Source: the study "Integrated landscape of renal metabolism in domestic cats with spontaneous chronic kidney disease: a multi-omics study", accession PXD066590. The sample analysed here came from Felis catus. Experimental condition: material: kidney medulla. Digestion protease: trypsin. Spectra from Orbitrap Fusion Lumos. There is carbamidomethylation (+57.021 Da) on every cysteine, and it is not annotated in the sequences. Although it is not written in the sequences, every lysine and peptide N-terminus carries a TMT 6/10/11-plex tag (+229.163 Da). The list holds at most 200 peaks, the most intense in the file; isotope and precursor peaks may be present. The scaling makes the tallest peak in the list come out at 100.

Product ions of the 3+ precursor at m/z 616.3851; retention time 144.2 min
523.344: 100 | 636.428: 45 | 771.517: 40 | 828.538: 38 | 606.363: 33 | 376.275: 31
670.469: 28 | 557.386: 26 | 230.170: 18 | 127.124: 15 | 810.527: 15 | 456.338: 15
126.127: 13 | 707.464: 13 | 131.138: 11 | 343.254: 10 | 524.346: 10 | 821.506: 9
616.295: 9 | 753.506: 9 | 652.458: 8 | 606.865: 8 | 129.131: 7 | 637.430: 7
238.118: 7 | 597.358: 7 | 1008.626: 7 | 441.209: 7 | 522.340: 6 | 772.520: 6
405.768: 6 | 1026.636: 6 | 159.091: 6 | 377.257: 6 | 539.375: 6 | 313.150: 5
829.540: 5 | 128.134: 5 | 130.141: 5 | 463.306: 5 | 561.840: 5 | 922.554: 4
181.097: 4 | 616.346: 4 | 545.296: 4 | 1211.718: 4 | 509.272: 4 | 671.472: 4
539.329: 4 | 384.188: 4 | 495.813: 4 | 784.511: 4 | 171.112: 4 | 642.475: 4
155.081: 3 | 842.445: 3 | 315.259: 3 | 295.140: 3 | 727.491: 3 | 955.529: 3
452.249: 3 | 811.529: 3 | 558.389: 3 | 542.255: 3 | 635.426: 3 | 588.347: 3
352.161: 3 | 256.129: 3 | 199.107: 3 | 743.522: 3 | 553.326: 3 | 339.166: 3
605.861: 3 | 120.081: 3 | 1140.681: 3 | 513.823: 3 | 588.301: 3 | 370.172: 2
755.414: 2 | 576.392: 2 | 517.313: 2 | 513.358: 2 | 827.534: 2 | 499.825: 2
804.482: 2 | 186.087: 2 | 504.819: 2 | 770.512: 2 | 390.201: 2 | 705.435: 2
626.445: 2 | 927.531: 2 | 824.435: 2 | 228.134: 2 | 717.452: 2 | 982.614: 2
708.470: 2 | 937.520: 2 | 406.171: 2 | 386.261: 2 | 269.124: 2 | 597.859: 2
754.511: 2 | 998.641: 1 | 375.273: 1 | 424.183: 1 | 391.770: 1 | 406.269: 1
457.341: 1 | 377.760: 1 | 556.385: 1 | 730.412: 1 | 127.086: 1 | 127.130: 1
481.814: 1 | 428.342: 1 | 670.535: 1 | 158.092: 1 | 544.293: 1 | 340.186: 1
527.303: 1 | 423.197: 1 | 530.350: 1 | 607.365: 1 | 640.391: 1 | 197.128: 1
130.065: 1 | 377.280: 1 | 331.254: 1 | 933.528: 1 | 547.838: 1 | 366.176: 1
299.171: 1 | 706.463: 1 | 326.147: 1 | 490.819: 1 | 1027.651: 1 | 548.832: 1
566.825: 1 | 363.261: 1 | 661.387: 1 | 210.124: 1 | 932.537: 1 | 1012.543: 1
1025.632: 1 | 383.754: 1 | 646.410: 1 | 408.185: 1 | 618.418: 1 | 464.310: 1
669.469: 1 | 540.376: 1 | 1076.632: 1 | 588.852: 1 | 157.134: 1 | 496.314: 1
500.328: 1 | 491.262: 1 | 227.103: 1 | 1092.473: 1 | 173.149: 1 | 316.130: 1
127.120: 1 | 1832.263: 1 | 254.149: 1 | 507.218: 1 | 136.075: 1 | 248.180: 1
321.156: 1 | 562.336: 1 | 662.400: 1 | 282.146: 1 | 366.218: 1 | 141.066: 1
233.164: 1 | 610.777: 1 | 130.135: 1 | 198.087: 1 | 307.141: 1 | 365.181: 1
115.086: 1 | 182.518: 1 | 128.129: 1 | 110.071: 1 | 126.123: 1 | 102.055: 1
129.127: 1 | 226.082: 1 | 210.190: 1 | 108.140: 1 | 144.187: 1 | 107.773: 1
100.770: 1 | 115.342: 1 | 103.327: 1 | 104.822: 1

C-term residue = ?
Lysine, written K.

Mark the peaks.
376.275 = y1 | 523.344 = y2 | 636.428 = y3 | 707.464 = y4 | 821.506 = y5 | 922.554 = y6 | 1076.632 = y8 | 343.254 = b1 | 456.338 = b2 | 557.386 = b3 | 670.469 = b4 | 771.517 = b5 | 828.538 = b6 | 1026.636 = b8 | 1140.681 = b9 | 1211.718 = b10 | 618.418 = y3-H2O | 804.482 = y5-NH3 | 539.375 = b3-H2O | 652.458 = b4-H2O | 753.506 = b5-H2O | 810.527 = b6-H2O | 1008.626 = b8-H2O | 315.259 = a1 | 428.342 = a2 | 642.475 = a4 | 743.522 = a5 | 998.641 = a8 | 127.086 = internal GP-CO | 155.081 = internal GP | 158.092 = internal NA-CO | 171.112 = internal PT-CO | 181.097 = internal PT-H2O | 186.087 = internal NA | 199.107 = internal PT | 238.118 = internal TGP-H2O | 256.129 = internal TGP | 295.140 = internal PTN-H2O | 299.171 = internal NAI | 313.150 = internal PTN | 370.172 = internal GPTN | 384.188 = internal PTNA | 120.081 = F immonium | 230.170 = intact tag | 126.123 = reporter | 126.127 = reporter | 127.120 = reporter | 127.124 = reporter | 127.130 = reporter | 128.129 = reporter | 128.134 = reporter | 129.127 = reporter | 129.131 = reporter | 130.135 = reporter | 130.141 = reporter | 131.138 = reporter | 377.280 = y1+i | 457.341 = b2+i | 524.346 = y2+i | 540.376 = b3-H2O+i | 558.389 = b3+i | 637.430 = y3+i | 671.472 = b4+i | 708.470 = y4+i | 754.511 = b5-H2O+i | 772.520 = b5+i | 811.529 = b6-H2O+i | 829.540 = b6+i

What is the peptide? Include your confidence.
IITLTGPTNAIFK
Confidence: 99%

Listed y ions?
y1, y2, y3, y4, y5, y6 and y8.

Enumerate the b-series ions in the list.
b1, b2, b3, b4, b5, b6, b8, b9 and b10.